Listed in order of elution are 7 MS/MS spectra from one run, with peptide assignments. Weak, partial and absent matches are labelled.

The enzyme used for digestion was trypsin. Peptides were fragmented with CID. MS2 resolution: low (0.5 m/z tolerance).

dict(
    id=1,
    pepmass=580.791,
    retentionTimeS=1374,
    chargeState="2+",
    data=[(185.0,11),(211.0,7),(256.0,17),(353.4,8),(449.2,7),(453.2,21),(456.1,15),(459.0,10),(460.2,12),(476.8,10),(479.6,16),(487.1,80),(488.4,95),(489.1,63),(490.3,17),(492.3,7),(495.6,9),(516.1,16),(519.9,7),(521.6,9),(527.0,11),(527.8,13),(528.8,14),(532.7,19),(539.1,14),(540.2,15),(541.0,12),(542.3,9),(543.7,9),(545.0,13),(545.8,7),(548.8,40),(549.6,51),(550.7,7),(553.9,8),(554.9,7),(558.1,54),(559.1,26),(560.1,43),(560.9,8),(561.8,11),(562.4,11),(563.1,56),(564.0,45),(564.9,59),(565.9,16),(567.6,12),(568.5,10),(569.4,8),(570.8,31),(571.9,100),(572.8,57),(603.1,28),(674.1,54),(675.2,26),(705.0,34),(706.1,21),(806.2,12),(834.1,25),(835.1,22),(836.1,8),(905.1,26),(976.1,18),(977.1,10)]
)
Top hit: ALAAEM(ox)APNTR
Estimated confidence: 0.99
Alternatives: none close
PTMs: oxidation on M6 | Stretches of unproven order: P8-R11
Fragment annotation:
185.0 → b2
256.0 → b3
353.4 → y6^2+
453.2 → y8^2+
456.1 → b5
487.1 → y4
488.4 → y9^2+
545.0 → y10^2+
558.1 → y5
559.1 → y5 isotope
571.9 → prec-18^2+
603.1 → b6
674.1 → b7
675.2 → b7 isotope
705.0 → y6
834.1 → y7
905.1 → y8
976.1 → y9
977.1 → y9 isotope

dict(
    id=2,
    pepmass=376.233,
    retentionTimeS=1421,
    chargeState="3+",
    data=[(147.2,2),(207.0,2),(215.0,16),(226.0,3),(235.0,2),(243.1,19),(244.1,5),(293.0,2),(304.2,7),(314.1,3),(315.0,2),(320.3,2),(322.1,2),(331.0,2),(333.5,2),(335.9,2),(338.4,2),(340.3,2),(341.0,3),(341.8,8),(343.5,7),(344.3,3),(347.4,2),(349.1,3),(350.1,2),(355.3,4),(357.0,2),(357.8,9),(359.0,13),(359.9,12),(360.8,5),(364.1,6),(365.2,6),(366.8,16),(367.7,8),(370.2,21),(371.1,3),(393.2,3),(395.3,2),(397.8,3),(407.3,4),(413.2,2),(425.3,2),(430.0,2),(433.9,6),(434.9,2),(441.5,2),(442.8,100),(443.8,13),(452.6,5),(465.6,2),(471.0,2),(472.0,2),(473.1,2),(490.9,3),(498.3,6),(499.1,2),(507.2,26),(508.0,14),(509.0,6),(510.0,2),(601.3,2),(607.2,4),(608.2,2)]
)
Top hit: IEAVIQTKPK
Estimated confidence: 0.99
Alternatives: none close
PTMs: none | Stretches of unproven order: I5-K10
Fragment annotation:
215.0 → a2
243.1 → b2
314.1 → b3
357.8 → y6^2+
507.2 → y9^2+

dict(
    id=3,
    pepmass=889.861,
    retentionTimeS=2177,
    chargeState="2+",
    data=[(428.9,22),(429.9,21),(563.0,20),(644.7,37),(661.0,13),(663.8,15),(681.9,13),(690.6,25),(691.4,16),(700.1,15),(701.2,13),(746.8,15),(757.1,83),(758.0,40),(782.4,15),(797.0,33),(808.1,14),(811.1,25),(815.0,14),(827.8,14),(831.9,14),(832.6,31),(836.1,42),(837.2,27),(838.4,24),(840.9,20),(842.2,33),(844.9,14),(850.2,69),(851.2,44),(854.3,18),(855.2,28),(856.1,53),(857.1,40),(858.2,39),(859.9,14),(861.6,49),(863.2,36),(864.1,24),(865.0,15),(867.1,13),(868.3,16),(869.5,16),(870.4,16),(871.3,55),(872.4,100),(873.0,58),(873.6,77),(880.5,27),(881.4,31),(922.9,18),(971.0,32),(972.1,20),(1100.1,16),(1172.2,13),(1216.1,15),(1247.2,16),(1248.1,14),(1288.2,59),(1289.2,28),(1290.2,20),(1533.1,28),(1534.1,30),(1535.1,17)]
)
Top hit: DATEDFEDVGHSDDAR
Estimated confidence: 0.99
Alternatives: none close
PTMs: none | Stretches of unproven order: T3-D5, S12-R16
Fragment annotation:
563.0 → y5
661.0 → b6-18
700.1 → y6
757.1 → y7
758.0 → y7 isotope
797.0 → y14^2+
808.1 → b7
832.6 → y15^2+
856.1 → y8
880.5 → prec-18^2+
922.9 → b8
971.0 → y9
972.1 → y9 isotope
1100.1 → y10
1216.1 → b11
1247.2 → y11
1248.1 → y11 isotope

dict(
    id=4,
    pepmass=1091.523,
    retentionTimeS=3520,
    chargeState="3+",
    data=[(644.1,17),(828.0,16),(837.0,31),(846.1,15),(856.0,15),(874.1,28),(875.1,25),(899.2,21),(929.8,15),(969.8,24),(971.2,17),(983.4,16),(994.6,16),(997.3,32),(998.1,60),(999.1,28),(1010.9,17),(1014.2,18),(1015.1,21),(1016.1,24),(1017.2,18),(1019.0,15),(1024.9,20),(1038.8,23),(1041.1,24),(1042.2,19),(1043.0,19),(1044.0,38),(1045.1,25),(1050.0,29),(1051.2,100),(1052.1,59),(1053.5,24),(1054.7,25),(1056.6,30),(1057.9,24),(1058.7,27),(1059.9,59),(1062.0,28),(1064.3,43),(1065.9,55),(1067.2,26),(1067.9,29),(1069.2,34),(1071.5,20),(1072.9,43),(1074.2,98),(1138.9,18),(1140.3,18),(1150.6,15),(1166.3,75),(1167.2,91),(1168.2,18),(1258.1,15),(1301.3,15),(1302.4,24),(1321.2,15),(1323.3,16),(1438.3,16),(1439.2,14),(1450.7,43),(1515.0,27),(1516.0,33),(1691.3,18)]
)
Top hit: APDLSSVISKPETSAVTQDDEEVDETGVEPK
Estimated confidence: 0.90
Alternatives: none close
PTMs: none | Stretches of unproven order: A1-D3, L4-V7, I8-E12, T13-V16, T17-E22, V23-V28, E29-K31
Fragment annotation:
846.1 → y15^2+
997.3 → y28^3+
1016.1 → y19-18^2+
1024.9 → y19^2+
1150.6 → b22^2+
1302.4 → y24^2+
1450.7 → b28^2+

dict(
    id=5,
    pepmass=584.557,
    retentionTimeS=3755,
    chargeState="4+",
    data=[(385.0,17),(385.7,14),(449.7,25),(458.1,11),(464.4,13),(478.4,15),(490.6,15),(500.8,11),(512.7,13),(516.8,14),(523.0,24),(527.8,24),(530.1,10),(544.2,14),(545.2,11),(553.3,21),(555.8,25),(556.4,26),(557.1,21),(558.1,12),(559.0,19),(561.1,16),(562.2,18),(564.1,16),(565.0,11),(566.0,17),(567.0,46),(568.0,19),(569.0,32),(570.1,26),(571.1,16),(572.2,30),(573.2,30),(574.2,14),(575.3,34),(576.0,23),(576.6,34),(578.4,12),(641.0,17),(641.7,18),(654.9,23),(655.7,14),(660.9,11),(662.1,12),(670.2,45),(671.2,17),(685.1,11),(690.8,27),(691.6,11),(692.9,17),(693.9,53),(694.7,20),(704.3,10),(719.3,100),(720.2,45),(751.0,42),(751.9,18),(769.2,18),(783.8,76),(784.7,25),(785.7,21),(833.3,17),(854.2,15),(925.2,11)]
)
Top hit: KDDVVLVEGVLDSAKEEYAQK
Estimated confidence: 0.99
Alternatives: none close
PTMs: none | Stretches of unproven order: K1-L6, V10-E16, E17-K21
Fragment annotation:
478.4 → b9^2+
567.0 → b16^3+
641.7 → y11^2+ or b12^2+
670.2 → b6
671.2 → b6 isotope
690.8 → y12^2+
719.3 → y13^2+
783.8 → y14^2+

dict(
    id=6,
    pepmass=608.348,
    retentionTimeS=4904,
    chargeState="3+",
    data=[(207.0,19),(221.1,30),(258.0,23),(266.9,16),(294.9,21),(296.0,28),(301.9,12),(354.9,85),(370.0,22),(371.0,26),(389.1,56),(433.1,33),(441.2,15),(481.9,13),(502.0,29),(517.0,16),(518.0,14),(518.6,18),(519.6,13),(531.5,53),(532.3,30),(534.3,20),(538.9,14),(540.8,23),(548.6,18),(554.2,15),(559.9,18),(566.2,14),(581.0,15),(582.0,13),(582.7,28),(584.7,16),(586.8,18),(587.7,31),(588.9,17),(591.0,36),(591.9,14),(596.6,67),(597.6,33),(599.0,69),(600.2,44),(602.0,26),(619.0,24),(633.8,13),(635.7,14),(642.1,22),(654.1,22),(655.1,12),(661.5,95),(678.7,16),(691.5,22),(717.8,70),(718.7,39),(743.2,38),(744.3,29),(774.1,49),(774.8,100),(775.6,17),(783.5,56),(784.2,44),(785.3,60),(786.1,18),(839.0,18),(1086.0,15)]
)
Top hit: AGEPLANVGATVQLLIEK
Estimated confidence: 0.90
Alternatives: none close
PTMs: none | Stretches of unproven order: A1-E3, N7-V12, Q13-L14, E17-K18
Fragment annotation:
258.0 → b3 or y2-18
354.9 → b4
371.0 → y3-18
389.1 → y3
502.0 → y4
531.5 → b12-18^2+
538.9 → b6
540.8 → b12^2+
661.5 → b14^2+
678.7 → y13^2+
717.8 → b15^2+
743.2 → y6
774.1 → b16^2+
783.5 → y15^2+
839.0 → b17^2+ or y16-18^2+

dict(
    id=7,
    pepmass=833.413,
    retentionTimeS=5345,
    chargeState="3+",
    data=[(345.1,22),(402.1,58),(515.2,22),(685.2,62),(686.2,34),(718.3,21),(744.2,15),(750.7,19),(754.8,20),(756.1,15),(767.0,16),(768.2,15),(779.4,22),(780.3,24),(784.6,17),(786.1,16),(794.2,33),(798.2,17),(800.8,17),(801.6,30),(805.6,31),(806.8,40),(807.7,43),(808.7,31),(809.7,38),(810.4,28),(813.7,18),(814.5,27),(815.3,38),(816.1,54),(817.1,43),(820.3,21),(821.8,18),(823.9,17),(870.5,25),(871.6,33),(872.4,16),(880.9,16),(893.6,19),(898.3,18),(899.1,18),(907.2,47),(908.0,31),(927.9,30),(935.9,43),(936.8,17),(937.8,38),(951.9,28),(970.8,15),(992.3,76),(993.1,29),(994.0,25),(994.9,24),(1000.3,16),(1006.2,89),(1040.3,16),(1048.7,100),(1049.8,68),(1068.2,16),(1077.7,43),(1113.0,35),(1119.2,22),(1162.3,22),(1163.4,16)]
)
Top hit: FC(cam)M(ox)FNDDVQGTAGVALAGLLGAVR
Estimated confidence: 0.60
Alternatives: none close
Fragment annotation:
345.1 → y3
402.1 → y4
515.2 → y5
780.3 → b14^2+
815.3 → b15^2+
907.2 → b17^2+
935.9 → b18^2+
992.3 → b19^2+
1077.7 → b21^2+
1113.0 → b22^2+